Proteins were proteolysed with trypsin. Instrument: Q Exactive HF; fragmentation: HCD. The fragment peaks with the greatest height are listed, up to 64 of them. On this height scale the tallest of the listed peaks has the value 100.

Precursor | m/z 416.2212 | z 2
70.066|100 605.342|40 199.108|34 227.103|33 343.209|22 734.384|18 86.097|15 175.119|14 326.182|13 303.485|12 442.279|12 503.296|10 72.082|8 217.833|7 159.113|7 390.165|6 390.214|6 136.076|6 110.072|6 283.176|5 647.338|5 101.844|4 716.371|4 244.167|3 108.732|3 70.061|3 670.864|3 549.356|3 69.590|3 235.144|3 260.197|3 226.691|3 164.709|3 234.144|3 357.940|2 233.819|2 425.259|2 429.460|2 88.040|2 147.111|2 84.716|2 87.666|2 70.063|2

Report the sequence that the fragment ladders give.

The neutral mass calculated from the precursor m/z 416.2212 and charge 2+ is 830.428 Da.

y series, C-terminal residue first, counted from water plus a proton (19.018):
y1 175.119: +156.101 = R
y3 343.209: +168.090 = a gap consistent with A + P
y4 442.279: +99.070 = V
y5 605.342: +163.063 = Y
y6 734.384: +129.042 = E
Going from the last y ion to the whole peptide (MH+): 97.05 = P

Series: b; read from: N-terminus; start: a proton (1.007):
b2 227.103: +226.096 = a gap consistent with E + P
b3 390.165: +163.062 = Y

Partial sequence: PEYV{168.090}R.

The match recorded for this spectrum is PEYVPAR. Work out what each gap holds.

PA weighs 168.090, for the gap of 168.090.
Calculated mass 830.429 Da; observed 830.428 Da.

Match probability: 99%
Fragment assignments: 70.066 -> P immonium | 605.342 -> y5 | 199.108 -> a2 | 227.103 -> b2 | 343.209 -> y3 | 734.384 -> y6 | 175.119 -> y1 | 326.182 -> y3-NH3 | 442.279 -> y4 | 72.082 -> V immonium | 390.165 -> b3 | 136.076 -> Y immonium | 716.371 -> y6-H2O